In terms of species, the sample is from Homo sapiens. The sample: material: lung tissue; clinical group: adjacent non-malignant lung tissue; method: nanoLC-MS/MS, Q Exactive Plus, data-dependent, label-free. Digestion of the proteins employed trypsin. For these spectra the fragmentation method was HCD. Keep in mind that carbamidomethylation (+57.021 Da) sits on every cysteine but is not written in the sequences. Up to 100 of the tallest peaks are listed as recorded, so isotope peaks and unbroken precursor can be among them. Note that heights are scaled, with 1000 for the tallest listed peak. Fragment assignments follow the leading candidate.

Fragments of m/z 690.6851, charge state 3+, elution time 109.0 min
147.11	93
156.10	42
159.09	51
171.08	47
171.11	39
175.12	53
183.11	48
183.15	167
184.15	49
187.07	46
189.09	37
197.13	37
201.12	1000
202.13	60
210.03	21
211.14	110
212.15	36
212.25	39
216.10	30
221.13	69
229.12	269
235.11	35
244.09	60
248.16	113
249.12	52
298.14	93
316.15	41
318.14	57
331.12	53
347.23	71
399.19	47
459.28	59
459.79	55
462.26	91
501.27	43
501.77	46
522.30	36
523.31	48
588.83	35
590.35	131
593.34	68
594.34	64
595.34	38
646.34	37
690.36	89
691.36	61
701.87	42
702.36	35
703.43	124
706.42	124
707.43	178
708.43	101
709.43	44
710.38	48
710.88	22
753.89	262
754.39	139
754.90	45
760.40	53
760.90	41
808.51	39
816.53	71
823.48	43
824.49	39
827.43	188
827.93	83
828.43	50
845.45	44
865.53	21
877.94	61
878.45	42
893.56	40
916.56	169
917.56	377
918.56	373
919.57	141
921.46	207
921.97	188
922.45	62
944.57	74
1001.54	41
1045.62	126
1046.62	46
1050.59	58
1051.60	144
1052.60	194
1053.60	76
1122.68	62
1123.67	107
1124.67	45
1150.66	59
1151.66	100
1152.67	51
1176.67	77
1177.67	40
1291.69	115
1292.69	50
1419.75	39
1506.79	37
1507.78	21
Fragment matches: 147.11 (y1); 248.16 (y2); 347.23 (y3); 462.26 (y4); 590.35 (y5); 703.43 (y6); 944.57 (y8); 1045.62 (y9); 1176.67 (y10); 588.83 (y10^2); 1291.69 (y11); 646.34 (y11^2); 1419.75 (y12); 710.38 (y12^2); 1506.79 (y13); 753.89 (y13^2); 827.43 (y14^2); 921.46 (y16^2); 229.12 (b2); 316.15 (b3); 701.87 (y12-NH3^2); 298.14 (b3-H2O); 399.19 (b4-H2O); 201.12 (a2); 171.08 (internal-ST-H2O); 189.09 (internal-ST); 216.10 (internal-SQ); 221.13 (internal-TF-CO); 235.11 (internal-FS); 244.09 (internal-QN(deam)); 249.12 (internal-TF); 331.12 (internal-SQN(deam)); 202.13 (a2 isotope); 710.88 (y12^2 isotope); 754.39 (y13^2 isotope); 754.90 (y13^2 2nd isotope); 827.93 (y14^2 isotope); 828.43 (y14^2 2nd isotope); 921.97 (y16^2 isotope); 1046.62 (y9 isotope); 1177.67 (y10 isotope); 1292.69 (y11 isotope)
Suggested sequence: DLSTFSQN(deam)MTQIIKDVTK [98%]
Mods: deamidation on N8 | Formula: C89H148N22O32S | Matched intensity: 50% | Stretches of unproven order: D1-L2, Q11-I12